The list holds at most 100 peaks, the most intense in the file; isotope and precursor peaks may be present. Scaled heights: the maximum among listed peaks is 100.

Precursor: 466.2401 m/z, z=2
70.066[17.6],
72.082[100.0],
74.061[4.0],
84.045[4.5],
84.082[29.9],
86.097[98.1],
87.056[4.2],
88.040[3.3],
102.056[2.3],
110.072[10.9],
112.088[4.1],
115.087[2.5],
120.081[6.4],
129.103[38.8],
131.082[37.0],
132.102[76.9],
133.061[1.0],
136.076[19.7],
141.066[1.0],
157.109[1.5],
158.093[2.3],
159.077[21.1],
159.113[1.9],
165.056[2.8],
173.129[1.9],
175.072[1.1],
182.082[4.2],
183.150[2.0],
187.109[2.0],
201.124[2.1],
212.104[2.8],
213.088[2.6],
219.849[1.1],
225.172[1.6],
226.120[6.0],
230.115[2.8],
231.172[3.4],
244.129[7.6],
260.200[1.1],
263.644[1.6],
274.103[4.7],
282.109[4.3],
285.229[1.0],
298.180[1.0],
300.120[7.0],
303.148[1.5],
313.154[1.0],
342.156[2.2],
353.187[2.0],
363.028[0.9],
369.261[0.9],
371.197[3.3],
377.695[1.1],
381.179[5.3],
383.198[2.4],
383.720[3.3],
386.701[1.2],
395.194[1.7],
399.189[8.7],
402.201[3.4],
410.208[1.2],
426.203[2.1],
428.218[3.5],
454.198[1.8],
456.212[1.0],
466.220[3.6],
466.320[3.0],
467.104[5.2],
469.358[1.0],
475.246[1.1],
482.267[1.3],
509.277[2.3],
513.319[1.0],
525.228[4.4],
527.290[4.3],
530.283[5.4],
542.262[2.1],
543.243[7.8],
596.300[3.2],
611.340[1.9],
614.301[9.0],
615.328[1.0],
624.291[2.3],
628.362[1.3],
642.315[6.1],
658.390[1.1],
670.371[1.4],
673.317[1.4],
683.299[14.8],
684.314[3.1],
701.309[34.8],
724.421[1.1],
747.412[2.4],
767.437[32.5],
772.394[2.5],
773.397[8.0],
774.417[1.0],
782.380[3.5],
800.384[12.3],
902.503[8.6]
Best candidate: SADKPDSVL - good
Modified residues: none | Chemical formula: C39H66N10O16 | Precursor mass error: -0.2 ppm | Intensity explained: 65% | Protein's organism: Homo sapiens | Measured neutral mass: 930.466 Da
Marked peaks:
  70.07 immonium P
  72.08 immonium V
  84.08 immonium K-NH3
  86.10 immonium L/I
  88.04 immonium D
  131.08 a(2)
  132.10 y(1)
  141.07 b(2)-H2O
  159.08 b(2)
  159.11 int SV-CO
  187.11 int SV
  213.09 int PD
  231.17 y(2)
  244.13 int DK
  274.10 b(3)
  282.11 int PDS-H2O
  300.12 int PDS
  342.16 b(7)-H2O 2+
  399.19 int PDSV
  402.20 b(4)
  428.22 int KPDS
  456.21 int DKPD
  530.28 y(5)
  658.39 y(6)
  673.32 a(7)
  683.30 b(7)-H2O
  701.31 b(7)
  773.40 y(7)
  782.38 b(8)-H2O
  800.38 b(8)

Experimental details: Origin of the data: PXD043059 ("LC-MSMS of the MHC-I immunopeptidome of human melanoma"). Sample from Homo sapiens. The sample: extract: MHC class I immunoprecipitated peptides. Protease treatment was omitted before the peptides were measured. Note that the instrument was orbitrap.